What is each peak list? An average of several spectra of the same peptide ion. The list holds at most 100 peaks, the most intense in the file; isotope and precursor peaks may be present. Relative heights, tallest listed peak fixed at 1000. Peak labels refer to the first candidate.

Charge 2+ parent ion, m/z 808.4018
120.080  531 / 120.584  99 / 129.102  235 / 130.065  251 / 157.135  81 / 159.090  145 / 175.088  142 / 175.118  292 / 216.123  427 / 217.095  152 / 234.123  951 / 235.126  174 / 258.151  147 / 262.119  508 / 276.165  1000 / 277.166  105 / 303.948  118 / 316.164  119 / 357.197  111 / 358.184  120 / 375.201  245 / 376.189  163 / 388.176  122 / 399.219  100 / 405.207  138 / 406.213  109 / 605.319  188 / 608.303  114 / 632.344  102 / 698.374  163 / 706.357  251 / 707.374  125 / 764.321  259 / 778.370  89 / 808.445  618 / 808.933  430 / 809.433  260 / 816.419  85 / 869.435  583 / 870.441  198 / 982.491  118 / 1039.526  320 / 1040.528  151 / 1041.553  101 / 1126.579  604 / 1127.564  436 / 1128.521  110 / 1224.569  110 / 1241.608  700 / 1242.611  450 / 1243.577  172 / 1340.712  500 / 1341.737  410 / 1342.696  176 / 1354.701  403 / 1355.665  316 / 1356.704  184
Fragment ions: 175.118 (y1 +R), 405.207 (y3 +TE), 605.319 (y5 +SL), 706.357 (y6 +T), 869.435 (y7 +Y), 982.491 (y8 +L), 1039.526 (y9 +G), 1126.579 (y10 +S), 1241.608 (y11 +D), 1354.701 (y12 +L), 262.119 (b2 +NF), 375.201 (b3 +L), 388.176 (y3-NH3), 1224.569 (y11-NH3), 357.197 (b3-H2O), 358.184 (b3-NH3), 234.123 (a2), 376.189 (int(FLD)), 120.080 (imm. F), 235.126 (a2 isotope), 870.441 (y7 isotope), 1040.528 (y9 isotope), 1127.564 (y10 isotope), 1242.611 (y11 isotope)
Peptide candidates: {"NFLDSGLYTSLTER": "99%"}
Modified residues: none
Molecular formula: C71H110N18O25
Intensity explained: 51%
Backbone bonds with an ion: 10 of 13
Source protein: PTS system mannitol-specific EIICBA component (mtlA, P00550)
Location: 451-464
Taxon: Escherichia coli
Residues whose order the peaks leave open: N1-F2, S10-L11, T12-E13

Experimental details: Sample source (organism): Escherichia coli. Fragmented by HCD.